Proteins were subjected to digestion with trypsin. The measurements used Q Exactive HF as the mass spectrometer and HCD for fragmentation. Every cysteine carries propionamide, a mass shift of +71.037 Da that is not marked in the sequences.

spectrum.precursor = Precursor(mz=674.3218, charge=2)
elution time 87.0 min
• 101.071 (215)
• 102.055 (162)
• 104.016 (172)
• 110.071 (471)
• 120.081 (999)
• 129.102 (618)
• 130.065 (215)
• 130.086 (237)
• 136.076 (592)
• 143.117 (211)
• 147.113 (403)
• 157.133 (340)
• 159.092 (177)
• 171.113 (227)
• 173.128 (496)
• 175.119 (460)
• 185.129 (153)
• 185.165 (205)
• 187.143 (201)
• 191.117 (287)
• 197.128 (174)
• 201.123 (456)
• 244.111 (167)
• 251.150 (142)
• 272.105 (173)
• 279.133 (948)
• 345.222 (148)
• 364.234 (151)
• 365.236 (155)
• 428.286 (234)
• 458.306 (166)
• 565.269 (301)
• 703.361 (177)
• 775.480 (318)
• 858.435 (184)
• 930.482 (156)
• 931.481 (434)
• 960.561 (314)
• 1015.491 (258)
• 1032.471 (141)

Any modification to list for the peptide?
No.

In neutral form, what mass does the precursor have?
Take the m/z, subtract 1.00728, multiply what remains by 2, and you get 1346.629 Da.

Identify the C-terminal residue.
Lysine [K].

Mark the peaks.
120.081 (Imm-F), 129.102 (y(1)-H2O), 147.113 (y(1)), 565.269 (y(9)²⁺), 191.117 (a(2)), 130.086 (y(1)-NH3), 428.286 (y(4)), 858.435 (y(7)), 159.092 (Imm-W), 102.055 (Imm-E), 1032.471 (y(8))

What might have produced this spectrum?
AFPCWDEPAIK
Match confidence: 0.99

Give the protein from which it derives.
Puromycin-sensitive aminopeptidase (NPEPPS, P55786), residues 187 to 197.

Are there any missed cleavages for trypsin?
No missed sites.

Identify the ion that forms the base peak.
The annotation at m/z 120.081 is Imm-F, which stands for the immonium ion of phenylalanine.